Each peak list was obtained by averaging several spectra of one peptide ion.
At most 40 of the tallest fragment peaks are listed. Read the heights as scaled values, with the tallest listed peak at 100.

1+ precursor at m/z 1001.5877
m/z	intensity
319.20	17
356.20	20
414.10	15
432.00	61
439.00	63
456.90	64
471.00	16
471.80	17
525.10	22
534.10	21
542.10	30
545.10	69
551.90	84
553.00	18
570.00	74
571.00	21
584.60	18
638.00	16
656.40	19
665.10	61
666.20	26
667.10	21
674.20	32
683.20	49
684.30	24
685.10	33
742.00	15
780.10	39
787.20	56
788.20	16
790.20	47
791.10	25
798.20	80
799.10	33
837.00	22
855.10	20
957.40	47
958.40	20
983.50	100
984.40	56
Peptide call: TLLEILDGK (confident)
Modified residues: none; Elemental formula: C45H80N10O15; Theoretical neutral mass: 1000.5805 Da; Share of listed intensity explained: 55%; Source protein: Homer protein homolog 1 (Homer1, Q9Z214); Protein positions: 340-348; Organism: Rattus norvegicus; Order not fixed by the main ion series: T1-L2, G8-K9
What each peak is:
319.20	17	unassigned
356.20	20	unassigned
414.10	15	y4-H2O
432.00	61	y4
439.00	63	b4-H2O
456.90	64	b4
471.00	16	unassigned
471.80	17	unassigned
525.10	22	unassigned
534.10	21	unassigned
542.10	30	a5
545.10	69	y5
551.90	84	unassigned
553.00	18	unassigned
570.00	74	b5
571.00	21	b5+i
584.60	18	unassigned
638.00	16	unassigned
656.40	19	unassigned
665.10	61	b6-H2O
666.20	26	b6-H2O+i
667.10	21	unassigned
674.20	32	y6
683.20	49	b6
684.30	24	b6+i
685.10	33	unassigned
742.00	15	unassigned
780.10	39	b7-H2O
787.20	56	y7
788.20	16	y7+i
790.20	47	unassigned
791.10	25	unassigned
798.20	80	b7
799.10	33	b7+i
837.00	22	unassigned
855.10	20	unassigned
957.40	47	unassigned
958.40	20	unassigned
983.50	100	unassigned
984.40	56	unassigned

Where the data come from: Species of origin: Rattus norvegicus. How were the ions fragmented? By CID. Fragments were measured at unit resolution, so match them within 0.5 m/z.